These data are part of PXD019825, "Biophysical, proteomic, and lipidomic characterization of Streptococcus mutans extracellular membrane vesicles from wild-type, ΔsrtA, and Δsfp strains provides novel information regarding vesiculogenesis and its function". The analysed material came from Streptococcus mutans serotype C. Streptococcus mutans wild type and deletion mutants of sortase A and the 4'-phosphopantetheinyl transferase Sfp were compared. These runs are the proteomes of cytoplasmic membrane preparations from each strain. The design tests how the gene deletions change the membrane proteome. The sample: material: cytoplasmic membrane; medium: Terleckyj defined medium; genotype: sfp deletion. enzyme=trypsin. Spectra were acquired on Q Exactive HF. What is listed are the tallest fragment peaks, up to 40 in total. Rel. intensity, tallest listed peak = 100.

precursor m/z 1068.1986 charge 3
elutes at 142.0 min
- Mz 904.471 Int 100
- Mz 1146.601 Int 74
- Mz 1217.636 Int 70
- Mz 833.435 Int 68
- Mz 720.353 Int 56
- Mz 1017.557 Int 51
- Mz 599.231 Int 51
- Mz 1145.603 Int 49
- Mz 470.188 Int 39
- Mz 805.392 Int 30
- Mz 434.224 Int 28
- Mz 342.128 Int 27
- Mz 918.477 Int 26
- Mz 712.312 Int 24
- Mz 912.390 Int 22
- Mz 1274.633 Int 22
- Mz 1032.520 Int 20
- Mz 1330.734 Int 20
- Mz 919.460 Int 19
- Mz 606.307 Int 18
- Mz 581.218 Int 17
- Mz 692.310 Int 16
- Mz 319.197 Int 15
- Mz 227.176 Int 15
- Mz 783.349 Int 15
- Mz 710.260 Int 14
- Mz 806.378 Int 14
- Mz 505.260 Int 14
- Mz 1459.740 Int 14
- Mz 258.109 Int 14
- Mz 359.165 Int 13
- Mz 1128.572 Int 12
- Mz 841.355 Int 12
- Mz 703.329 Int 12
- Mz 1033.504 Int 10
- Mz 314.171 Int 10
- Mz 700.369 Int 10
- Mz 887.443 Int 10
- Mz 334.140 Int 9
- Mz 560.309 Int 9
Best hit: LIFADC(+71.04)AINIEPDEQELAEIAINTADTAK (0.75) or something unlisted (0.25)
Precursor neutral mass: 3201.574 Da
Fragment assignments:
ion	m/z
y3	319.197
y4	434.224
y5	505.260
y6	606.307
y7	720.353
y8	833.435
y9	904.471
y10	1017.557
y11	1146.601
y12	1217.636
y13	1330.734
b2	227.176
b5	560.309
b7	805.392
b8	918.477
b9	1032.520
b10	1145.603
b11	1274.633
y7-NH3	703.329
y9-NH3	887.443
b10-NH3	1128.572
internal-EQ	258.109
internal-ELA	314.171
internal-FAD	334.140
internal-EPD	342.128
internal-PDEQ	470.188
internal-PDEQE	599.231
internal-PDEQEL	712.312